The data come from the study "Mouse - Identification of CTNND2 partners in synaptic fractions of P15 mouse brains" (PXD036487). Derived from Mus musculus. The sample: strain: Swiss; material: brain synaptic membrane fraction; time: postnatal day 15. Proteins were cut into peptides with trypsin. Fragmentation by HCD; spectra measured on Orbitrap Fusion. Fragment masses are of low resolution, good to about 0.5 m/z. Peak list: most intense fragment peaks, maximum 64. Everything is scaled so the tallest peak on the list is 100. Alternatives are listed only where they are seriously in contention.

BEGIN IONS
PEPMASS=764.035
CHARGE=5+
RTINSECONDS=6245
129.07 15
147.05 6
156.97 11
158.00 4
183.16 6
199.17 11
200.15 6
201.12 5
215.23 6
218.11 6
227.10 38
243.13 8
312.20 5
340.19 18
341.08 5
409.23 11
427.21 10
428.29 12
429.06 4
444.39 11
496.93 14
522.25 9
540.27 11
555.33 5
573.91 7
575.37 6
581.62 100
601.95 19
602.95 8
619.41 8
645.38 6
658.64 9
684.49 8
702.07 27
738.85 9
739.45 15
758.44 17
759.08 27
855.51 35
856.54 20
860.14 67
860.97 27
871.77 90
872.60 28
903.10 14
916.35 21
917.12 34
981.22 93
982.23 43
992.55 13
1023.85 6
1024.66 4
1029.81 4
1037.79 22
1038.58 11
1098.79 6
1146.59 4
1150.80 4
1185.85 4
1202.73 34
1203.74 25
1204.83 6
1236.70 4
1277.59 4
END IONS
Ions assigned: [(129.07, "y1-H2O"), (147.05, "y1"), (156.97, "b3^2+"), (218.11, "y2"), (428.29, "y8^2+"), (496.93, "y9^2+"), (555.33, "b5"), (601.95, "y11^2+"), (645.38, "y6"), (658.64, "y12^2+"), (684.49, "b6"), (702.07, "y13^2+"), (738.85, "b13^2+"), (758.44, "y7"), (855.51, "y8"), (856.54, "y8 13C"), (860.14, "b15^2+"), (871.77, "b23^3+ or y16^2+"), (916.35, "b16^2+"), (981.22, "b17^2+"), (992.55, "y9"), (1037.79, "b18^2+"), (1150.80, "b20^2+"), (1202.73, "y11"), (1203.74, "y11 13C")]
Top hit: KIAELEMGLLHLQQNIEIPEISLPIHPIITNVAK as its M+1 isotope - 85%
Chemical formula: C174H292N44O49S; Calculated monoisotopic mass: 3814.1431 Da; Backbone bonds with an ion: 18 of 33; Protein match: Cytoplasmic dynein 1 heavy chain 1 (Dync1h1, Q9JHU4); Species: Mus musculus; Residues whose order the peaks leave open: K1-A3, E4-L5, M7-Q13, Q14-N15, P19-E20, P24-I25, I29-V32